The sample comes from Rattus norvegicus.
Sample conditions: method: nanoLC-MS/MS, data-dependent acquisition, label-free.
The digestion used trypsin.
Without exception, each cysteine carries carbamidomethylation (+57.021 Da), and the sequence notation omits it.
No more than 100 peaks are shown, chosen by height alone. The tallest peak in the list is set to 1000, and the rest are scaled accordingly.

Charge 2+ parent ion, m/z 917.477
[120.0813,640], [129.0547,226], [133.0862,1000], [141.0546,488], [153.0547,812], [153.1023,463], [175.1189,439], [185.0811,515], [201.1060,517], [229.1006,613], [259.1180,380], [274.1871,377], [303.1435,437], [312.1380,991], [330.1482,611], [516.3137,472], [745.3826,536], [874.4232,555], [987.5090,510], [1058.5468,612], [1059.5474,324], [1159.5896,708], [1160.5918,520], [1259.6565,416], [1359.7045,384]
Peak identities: 175.12: y1 +R, 274.19: y2 +V, 516.31: y4 +LE, 745.38: y7 +GGD, 874.42: y8 +E, 987.51: y9 +L, 1058.55: y10 +A, 1159.59: y11 +T, 1359.70: y13 +TV, 201.11: internal PM-CO, 229.10: internal PM, 312.14: internal PMT-H2O, 330.15: internal PMT, 120.08: F immonium, 1059.55: y10 13C, 1160.59: y11 13C
Proposed sequence: VFPMTVTALEGGDLEVR
Match confidence: firm, 99%
Other candidates: nothing close
Modifications: none | Chemical formula: C81H132N20O26S | Calculated mass: 1832.9342 Da | Matched intensity: 65% | Taxon: Rattus norvegicus | Measured neutral mass: 1832.939 Da